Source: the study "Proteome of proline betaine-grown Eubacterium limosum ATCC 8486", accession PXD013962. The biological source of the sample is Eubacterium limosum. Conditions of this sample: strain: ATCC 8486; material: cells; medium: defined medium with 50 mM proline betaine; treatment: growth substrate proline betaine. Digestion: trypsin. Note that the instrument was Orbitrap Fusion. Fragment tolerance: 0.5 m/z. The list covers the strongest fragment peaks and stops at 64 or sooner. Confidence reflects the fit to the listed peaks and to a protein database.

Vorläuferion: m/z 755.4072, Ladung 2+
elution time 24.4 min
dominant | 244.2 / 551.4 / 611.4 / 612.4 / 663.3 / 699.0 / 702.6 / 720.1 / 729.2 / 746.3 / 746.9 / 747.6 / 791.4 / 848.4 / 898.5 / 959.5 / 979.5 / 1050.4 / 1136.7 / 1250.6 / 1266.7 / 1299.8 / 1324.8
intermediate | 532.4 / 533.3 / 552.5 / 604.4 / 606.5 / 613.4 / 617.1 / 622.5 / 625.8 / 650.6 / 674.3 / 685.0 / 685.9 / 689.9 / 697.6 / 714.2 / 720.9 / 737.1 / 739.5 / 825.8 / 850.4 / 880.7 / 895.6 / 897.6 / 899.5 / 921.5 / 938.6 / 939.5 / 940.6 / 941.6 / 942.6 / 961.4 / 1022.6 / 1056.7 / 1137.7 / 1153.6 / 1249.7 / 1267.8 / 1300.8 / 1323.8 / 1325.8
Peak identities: y2 (244.2), y5 (551.4), y5 13C (552.5), y6-18 (604.4), y6 (622.5), y13(2+) (650.6), y14(2+) (699.0), prec-18(2+) (746.3), y8 (850.4), y9 (921.5), b10-18 (941.6), b10-17 (942.6), b10 (959.5), y10 (1022.6), b11 (1056.7), y12 (1136.7), y12 13C (1137.7), b12 (1153.6), b13-17 (1249.7), b13 (1266.7), b13 13C (1267.8), y13 (1299.8), y13 13C (1300.8)
Call: IPYGGTANNAPPIPK
Probability: 99%
Bond coverage: 11 of 14; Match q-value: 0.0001; Protein's organism: Eubacterium limosum; Observed mass: 1508.800 Da; Stretches of unproven order: P14-K15